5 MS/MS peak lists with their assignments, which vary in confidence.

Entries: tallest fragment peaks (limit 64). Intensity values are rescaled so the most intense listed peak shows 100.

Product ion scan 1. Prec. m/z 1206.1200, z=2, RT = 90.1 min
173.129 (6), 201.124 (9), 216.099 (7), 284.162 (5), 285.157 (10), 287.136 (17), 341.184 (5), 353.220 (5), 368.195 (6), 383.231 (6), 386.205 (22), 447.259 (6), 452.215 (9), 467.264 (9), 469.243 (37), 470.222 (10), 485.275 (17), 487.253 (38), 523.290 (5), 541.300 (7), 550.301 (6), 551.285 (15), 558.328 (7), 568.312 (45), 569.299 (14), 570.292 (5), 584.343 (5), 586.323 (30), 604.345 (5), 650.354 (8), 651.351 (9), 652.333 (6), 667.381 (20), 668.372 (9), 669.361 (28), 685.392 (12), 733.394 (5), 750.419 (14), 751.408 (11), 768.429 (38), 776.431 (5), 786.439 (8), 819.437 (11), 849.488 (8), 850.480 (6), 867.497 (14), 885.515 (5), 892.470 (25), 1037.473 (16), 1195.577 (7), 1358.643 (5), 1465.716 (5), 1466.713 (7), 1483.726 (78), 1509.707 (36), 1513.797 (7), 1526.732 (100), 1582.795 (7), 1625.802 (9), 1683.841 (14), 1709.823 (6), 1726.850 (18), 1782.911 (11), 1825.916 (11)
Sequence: TVTNAVVTVPAYFNDSQRQ(deam)ATK
Assignment confidence: leaning
Alternatives: TVTNAVVTVPAYFNDSQ(deam)RQATK - doubtful
Too few site-determining ions to place the modification firmly.
Taxon: Homo sapiens
Peak labels for the first candidate: y13 1526.732; b6-H2O 568.312; b5 487.253; b8-H2O 768.429; b5-H2O 469.243; y13-NH3 1509.707; b6 586.323; VTNA internal 386.205; b7-H2O 667.381; y15 1726.850; TNA internal 287.136; b9-H2O 867.497; b6-NH3 569.299; b7 685.392; y16 1825.916; y7 819.437; NAV internal 285.157; y14 1625.802; b2 201.124; b8 786.439; TN internal 216.099; a6 558.328; y10 1195.577; y15-NH3 1709.823; a2 173.129; y5 604.345; b3-H2O 284.162; y11 1358.643; b9 885.515

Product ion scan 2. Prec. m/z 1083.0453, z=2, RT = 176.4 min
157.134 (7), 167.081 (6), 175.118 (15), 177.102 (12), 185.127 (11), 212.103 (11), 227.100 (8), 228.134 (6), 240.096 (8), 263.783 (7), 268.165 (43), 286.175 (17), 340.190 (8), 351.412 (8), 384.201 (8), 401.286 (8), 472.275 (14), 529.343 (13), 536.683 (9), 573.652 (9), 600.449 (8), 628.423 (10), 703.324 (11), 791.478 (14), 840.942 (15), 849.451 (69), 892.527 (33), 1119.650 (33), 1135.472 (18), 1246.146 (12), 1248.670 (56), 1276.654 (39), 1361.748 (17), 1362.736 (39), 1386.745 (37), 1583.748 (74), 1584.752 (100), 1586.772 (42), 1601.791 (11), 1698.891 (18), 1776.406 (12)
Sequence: GFFDPNTHENLTYVQLLR at M+1
Assignment confidence: fairly confident
Chemical formula: C99H146N26O29
Theoretical neutral mass: 2163.0749 Da
Taxon: Homo sapiens
Peak labels: y14++ 849.451; y7 892.527; y9 1119.650; y1 175.118; y14-NH3++ 840.942; y6 791.478; y4 529.343; a2 177.102; y5 628.423; y3 401.286

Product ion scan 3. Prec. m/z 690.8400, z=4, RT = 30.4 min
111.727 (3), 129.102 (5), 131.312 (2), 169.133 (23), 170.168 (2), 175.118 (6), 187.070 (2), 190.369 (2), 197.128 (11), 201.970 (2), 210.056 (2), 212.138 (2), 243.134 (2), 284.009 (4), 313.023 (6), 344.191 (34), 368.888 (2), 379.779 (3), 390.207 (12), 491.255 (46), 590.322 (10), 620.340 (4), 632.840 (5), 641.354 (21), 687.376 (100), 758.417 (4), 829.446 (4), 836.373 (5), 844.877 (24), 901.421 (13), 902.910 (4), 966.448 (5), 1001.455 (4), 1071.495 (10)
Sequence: KIQQGEEEEKESSGEIEAAPVTGTGR at M+1
Assignment confidence: fairly confident
Chemical formula: C113H187N33O47
Theoretical neutral mass: 2758.3257 Da
Taxon: Homo sapiens
Peak labels: y7 687.376; y5 491.255; y7++ 344.191; b15++ 844.877; PV-CO internal 169.133; b16++ 901.421; y4 390.207; PV internal 197.128; y6 590.322; b9 1071.495; y1 175.118; b15-NH3++ 836.373; y9 829.446; y8 758.417; b18++ 1001.455; GE internal 187.070; EI internal 243.134

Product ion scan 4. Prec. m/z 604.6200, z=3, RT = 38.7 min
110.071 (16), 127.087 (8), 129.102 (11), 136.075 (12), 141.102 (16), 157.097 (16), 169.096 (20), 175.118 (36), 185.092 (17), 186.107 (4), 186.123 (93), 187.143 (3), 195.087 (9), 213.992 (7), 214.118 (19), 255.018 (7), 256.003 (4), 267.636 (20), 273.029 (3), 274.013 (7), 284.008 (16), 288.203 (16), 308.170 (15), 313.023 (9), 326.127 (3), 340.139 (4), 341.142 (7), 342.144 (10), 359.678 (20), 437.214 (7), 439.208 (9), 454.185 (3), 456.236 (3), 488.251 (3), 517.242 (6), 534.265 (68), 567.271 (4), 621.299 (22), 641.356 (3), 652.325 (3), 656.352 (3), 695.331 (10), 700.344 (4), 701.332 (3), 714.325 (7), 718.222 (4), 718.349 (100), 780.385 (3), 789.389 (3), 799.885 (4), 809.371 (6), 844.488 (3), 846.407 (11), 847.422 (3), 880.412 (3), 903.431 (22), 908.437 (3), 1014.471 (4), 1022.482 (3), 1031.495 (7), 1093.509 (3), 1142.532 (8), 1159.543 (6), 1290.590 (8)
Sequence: NVLGHMQQGGAPSPFDR at M+1
Assignment confidence: fairly confident
Chemical formula: C77H119N25O24S
Theoretical neutral mass: 1809.8581 Da
Taxon: Homo sapiens
Peak labels: y6 718.349; a2 186.123; y4 534.265; y1 175.118; y5 621.299; y9 903.431; AP internal 169.096; y4++ 267.636; y6++ 359.678; b2 214.118; PS internal 185.092; immonium H 110.071; PS-CO internal 157.097; AP-CO internal 141.102; LGH internal 308.170; y8 846.407; GH internal 195.087; LGHM internal 439.208; y12 1290.590; y3 437.214; y10 1031.495; y13++ 714.325; y11 1159.543; y4-NH3 517.242; y6-H2O 700.344; y10-NH3 1014.471; y7 789.389; b7 780.385; GHMQ internal 454.185; b10 1022.482; b8 908.437; b6 652.325; b11 1093.509; GHM internal 326.127

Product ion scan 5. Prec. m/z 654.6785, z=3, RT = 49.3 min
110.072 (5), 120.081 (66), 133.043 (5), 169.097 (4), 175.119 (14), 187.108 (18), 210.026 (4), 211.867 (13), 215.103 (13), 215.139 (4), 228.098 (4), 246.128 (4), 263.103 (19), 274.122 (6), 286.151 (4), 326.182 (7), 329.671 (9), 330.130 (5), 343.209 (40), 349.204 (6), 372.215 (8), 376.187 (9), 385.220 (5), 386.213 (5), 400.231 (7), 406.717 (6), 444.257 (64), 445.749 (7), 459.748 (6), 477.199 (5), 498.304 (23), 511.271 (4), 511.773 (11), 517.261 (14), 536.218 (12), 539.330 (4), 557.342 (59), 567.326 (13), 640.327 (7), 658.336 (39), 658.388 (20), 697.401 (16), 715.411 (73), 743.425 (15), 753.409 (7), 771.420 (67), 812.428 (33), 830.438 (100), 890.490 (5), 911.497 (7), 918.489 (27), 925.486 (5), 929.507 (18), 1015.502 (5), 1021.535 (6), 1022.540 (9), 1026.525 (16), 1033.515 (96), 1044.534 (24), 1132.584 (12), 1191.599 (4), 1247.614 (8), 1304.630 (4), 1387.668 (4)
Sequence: ERVLC(cam)LFDVDGTLTPAR
Assignment confidence: confident
Chemical formula: C85H140N24O27S
Theoretical neutral mass: 1961.0040 Da
Taxon: Homo sapiens
Peak labels: y8 830.438; b8 1033.515; y7 715.411; b6 771.420; immonium F 120.081; y4 444.257; y5 557.342; y3 343.209; b5 658.336; y8-H2O 812.428; b7 918.489; y10 1044.534; b4 498.304; y6 658.388; FD internal 263.103; y9 929.507; DV-CO internal 187.108; y7-H2O 697.401; y10-H2O 1026.525; a6 743.425; y1 175.119; b8++ 517.261; DV internal 215.103; C(cam)LFD internal 536.218; b9 1132.584; LFD internal 376.187; b5++ 329.671; b10 1247.614; b6-H2O 753.409; y9-H2O 911.497; y3-NH3 326.182; b5-H2O 640.327; b7++ 459.748; LC(cam) internal 274.122; y8-H2O++ 406.717; y7-H2O++ 349.204; DVD internal 330.130; immonium C(cam) 133.043; b8-H2O 1015.502; b3 385.220; a7 890.490; b6++ 386.213; FDVD internal 477.199; TL internal 215.139; b2 286.151; LC(cam)-CO internal 246.128; b12-H2O 1387.668; y11 1191.599; y5-H2O 539.330; b11 1304.630; PA internal 169.097

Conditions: Sample source (organism): Homo sapiens. The protease used was trypsin. Method used for fragmentation: HCD.